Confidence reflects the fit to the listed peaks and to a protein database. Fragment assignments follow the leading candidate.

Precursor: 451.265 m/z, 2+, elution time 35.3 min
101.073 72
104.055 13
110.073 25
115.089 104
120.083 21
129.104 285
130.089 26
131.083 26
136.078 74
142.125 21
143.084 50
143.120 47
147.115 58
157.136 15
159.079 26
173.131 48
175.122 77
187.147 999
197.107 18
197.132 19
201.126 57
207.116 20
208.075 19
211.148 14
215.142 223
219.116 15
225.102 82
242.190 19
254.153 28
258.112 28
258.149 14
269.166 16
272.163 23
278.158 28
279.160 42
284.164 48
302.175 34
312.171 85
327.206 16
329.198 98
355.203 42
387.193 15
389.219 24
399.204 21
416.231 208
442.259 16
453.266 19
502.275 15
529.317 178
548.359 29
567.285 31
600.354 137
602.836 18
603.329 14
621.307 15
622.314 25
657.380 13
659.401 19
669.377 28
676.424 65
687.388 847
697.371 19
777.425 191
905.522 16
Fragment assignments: y1 +R 175.122; y3 +PG 329.198; y4 +S 416.231; y5 +L 529.317; y6 +A 600.354; y7 +S 687.388; b2 +TL 215.142; b3 +S 302.175; y3-NH3 312.171; y4-NH3 399.204; y7-H2O 669.377; b2-H2O 197.132; b3-H2O 284.164; b4-H2O 355.203; a2 187.147; precursor-H2O 2+ 442.259; int SA-CO 131.083; int SA 159.079; int LS-CO 173.131; int LS 201.126; int LSA-H2O 254.153; int LSA 272.163
Likeliest peptide: TLSALSPGR 99%
Modifications: none; Chemical formula: C38H68N12O13; Bonds covered: 6 of 8; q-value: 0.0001; Precursor neutral mass: 900.515 Da; Residues whose order the peaks leave open: T1-L2, P7-G8

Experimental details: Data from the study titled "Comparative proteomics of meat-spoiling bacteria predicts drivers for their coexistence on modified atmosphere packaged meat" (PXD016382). The sample: material: bacterial cells; medium: meat simulation medium; time: exponential growth phase. Digestion: trypsin. Instrument: Q Exactive HF-X; fragmentation: HCD.